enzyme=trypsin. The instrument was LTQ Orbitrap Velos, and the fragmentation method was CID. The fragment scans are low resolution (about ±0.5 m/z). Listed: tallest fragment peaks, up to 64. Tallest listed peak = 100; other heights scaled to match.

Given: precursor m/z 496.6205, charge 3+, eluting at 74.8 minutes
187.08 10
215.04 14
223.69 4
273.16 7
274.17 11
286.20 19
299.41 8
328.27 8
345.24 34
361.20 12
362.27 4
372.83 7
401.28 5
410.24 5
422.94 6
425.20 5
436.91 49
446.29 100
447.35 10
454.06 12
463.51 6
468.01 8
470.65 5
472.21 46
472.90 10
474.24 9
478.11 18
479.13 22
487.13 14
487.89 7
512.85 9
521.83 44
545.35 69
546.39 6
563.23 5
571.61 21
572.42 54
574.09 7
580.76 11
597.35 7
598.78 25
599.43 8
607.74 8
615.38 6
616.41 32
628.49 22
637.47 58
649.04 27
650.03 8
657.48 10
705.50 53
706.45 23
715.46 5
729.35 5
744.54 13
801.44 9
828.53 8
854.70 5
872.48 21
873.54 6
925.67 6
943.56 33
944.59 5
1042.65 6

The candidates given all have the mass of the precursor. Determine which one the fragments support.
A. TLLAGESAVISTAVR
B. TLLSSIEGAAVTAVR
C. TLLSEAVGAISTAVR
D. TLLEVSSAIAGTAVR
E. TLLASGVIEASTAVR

B. Count the b and y ions that match: 11 for A, 19 for B, 14 for C, 12 for D and 11 for E.

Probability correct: 0.99
Identified fragments:
a2: 187.08
b2: 215.04
y4 2+: 223.69
y5 2+: 273.16
y2: 274.17
b3: 328.27
y3: 345.24
b8 2+: 401.28
b9 2+: 436.91
y4: 446.29
y4 M+1: 447.35
b10 2+: 472.21
b11-H2O 2+: 512.85
b11 2+: 521.83
y5: 545.35
y5 M+1: 546.39
b12 2+: 572.42
y12 2+: 580.76
b6-H2O: 597.35
b13-H2O 2+: 598.78
b13 2+: 607.74
b6: 615.38
y6: 616.41
y13-H2O 2+: 628.49
y13 2+: 637.47
b14 2+: 657.48
y8 or b7: 744.54
b8: 801.44
b9: 872.48
b10: 943.56
b10 M+1: 944.59
b11: 1042.65